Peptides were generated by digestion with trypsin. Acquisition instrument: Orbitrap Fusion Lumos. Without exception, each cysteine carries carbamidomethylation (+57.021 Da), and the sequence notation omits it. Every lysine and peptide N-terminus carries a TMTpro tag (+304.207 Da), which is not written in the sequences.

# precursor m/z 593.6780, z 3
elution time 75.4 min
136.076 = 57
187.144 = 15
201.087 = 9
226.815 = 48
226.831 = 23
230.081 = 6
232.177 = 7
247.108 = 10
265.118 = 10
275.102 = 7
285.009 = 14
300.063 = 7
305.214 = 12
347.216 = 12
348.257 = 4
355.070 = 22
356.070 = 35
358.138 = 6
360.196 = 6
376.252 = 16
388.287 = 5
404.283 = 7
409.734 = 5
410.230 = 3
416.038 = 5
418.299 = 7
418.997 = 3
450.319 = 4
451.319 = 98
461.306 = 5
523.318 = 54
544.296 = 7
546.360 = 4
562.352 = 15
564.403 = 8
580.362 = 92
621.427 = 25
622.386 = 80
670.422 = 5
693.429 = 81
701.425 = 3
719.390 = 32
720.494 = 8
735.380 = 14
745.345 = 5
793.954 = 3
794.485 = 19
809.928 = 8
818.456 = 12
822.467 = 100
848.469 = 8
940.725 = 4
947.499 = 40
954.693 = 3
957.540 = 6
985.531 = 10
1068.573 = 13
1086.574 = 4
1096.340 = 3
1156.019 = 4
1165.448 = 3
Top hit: AFVAEYTLEK
Confidence: 99%
Next best: none in contention
Formula: C71[13C]14H133N13[15N]4O23
Calculated monoisotopic mass: 1778.0111 Da
Error: +0.6 ppm
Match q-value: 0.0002
Peaks accounted for:
136.076 = 57 (Y immonium)
187.144 = 15 (unknown)
201.087 = 9 (int AE)
226.815 = 48 (unknown)
226.831 = 23 (unknown)
230.081 = 6 (unknown)
232.177 = 7 (unknown)
247.108 = 10 (int YT-H2O)
265.118 = 10 (int YT)
275.102 = 7 (unknown)
285.009 = 14 (unknown)
300.063 = 7 (unknown)
305.214 = 12 (cleaved tag)
347.216 = 12 (unknown)
348.257 = 4 (a1)
355.070 = 22 (unknown)
356.070 = 35 (unknown)
358.138 = 6 (unknown)
360.196 = 6 (unknown)
376.252 = 16 (b1)
388.287 = 5 (unknown)
404.283 = 7 (unknown)
409.734 = 5 (unknown)
410.230 = 3 (unknown)
416.038 = 5 (unknown)
418.299 = 7 (unknown)
418.997 = 3 (unknown)
450.319 = 4 (unknown)
451.319 = 98 (y1)
461.306 = 5 (unknown)
523.318 = 54 (b2)
544.296 = 7 (unknown)
546.360 = 4 (unknown)
562.352 = 15 (y2-H2O)
564.403 = 8 (unknown)
580.362 = 92 (y2)
621.427 = 25 (unknown)
622.386 = 80 (b3)
670.422 = 5 (unknown)
693.429 = 81 (b4)
701.425 = 3 (unknown)
719.390 = 32 (unknown)
720.494 = 8 (unknown)
735.380 = 14 (unknown)
745.345 = 5 (unknown)
793.954 = 3 (unknown)
794.485 = 19 (y4)
809.928 = 8 (unknown)
818.456 = 12 (unknown)
822.467 = 100 (b5)
848.469 = 8 (unknown)
940.725 = 4 (unknown)
947.499 = 40 (unknown)
954.693 = 3 (unknown)
957.540 = 6 (a6)
985.531 = 10 (b6)
1068.573 = 13 (b7-H2O)
1086.574 = 4 (b7)
1096.340 = 3 (unknown)
1156.019 = 4 (unknown)
1165.448 = 3 (unknown)